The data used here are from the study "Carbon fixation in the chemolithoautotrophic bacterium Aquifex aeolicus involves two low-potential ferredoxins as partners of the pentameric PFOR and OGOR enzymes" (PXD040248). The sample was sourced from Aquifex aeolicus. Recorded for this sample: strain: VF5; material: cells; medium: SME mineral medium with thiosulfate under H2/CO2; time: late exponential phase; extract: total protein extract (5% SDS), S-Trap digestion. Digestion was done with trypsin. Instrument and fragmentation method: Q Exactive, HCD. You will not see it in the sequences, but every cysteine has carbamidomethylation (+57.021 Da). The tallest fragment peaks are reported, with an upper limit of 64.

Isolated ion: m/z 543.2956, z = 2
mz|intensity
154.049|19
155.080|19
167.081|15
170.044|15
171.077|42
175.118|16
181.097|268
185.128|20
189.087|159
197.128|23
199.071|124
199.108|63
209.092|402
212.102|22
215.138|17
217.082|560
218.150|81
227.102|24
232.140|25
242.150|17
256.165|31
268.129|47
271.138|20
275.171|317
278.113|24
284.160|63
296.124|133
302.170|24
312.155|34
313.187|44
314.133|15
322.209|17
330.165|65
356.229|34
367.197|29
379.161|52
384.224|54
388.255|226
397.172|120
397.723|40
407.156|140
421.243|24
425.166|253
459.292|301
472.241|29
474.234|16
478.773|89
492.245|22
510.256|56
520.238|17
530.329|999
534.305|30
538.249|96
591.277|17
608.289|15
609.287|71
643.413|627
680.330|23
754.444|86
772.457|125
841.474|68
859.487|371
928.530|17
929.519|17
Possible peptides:
  EPSEIAALGAK [very strong]
Precursor error: +0.2 ppm | Bonds covered: 9 of 10 | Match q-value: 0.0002 | Source protein: Rieske-I iron sulfur protein (petA, O66460) | Taxon: Aquifex aeolicus | Order taken from the database: A10-K11
Fragment annotation:
185.128: internal IA
189.087: internal SE-CO
199.071: internal SE-H2O
199.108: a(2)
209.092: b(2)-H2O
217.082: internal SE
218.150: y(2)
227.102: b(2)
242.150: internal ALG
256.165: internal IAA
275.171: y(3)
296.124: b(3)-H2O
312.155: internal SEI-H2O
313.187: internal AALG
314.133: b(3)
322.209: y(7)²⁺
330.165: internal SEI
388.255: y(4)
421.243: y(9)-H2O²⁺
425.166: b(4)-H2O
459.292: y(5)
478.773: y(10)²⁺
530.329: y(6)
538.249: b(5)-H2O
609.287: b(6)-H2O
643.413: y(7)
680.330: b(7)-H2O
754.444: y(8)-H2O
772.457: y(8)
841.474: y(9)-H2O
859.487: y(9)